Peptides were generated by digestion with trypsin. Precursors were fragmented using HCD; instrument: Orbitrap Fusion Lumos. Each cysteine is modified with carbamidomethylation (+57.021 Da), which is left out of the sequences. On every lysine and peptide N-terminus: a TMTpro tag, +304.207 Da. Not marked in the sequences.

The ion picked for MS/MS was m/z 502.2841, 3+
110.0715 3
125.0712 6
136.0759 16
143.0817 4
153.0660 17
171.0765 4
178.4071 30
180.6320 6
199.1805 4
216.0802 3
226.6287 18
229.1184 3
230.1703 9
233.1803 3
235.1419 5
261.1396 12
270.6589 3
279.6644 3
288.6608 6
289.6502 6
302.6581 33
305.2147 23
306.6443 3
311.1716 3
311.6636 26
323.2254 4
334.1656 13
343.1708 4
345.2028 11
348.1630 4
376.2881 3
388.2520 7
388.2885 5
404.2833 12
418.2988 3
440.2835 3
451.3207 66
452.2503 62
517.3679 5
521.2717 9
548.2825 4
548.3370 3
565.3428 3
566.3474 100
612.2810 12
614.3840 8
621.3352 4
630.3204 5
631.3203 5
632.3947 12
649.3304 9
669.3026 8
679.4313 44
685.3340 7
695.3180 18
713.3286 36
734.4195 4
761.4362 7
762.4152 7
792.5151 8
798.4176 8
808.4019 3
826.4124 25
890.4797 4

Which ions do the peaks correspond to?
451.32 y1, 566.35 y2, 679.43 y3, 792.52 y4, 452.25 b1, 612.28 b2, 713.33 b3, 826.41 b4, 548.34 y2-H2O, 388.25 y4-NH3(2+), 548.28 b2-CH4SO, 649.33 b3-CH4SO, 695.32 b3-H2O, 762.42 b4-CH4SO, 808.40 b4-H2O, 685.33 a3, 798.42 a4, 229.12 internal ID, 305.21 whole tag

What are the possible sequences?
M[+15.9949]CTLIDK, probability 99%

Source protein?
Coatomer subunit alpha (COPA, P53621), residues 40 to 46.

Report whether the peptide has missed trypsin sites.
No site was missed.

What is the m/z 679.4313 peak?
That peak, m/z 679.4313, is y3: the last 3 residues (IDK), charge 1+.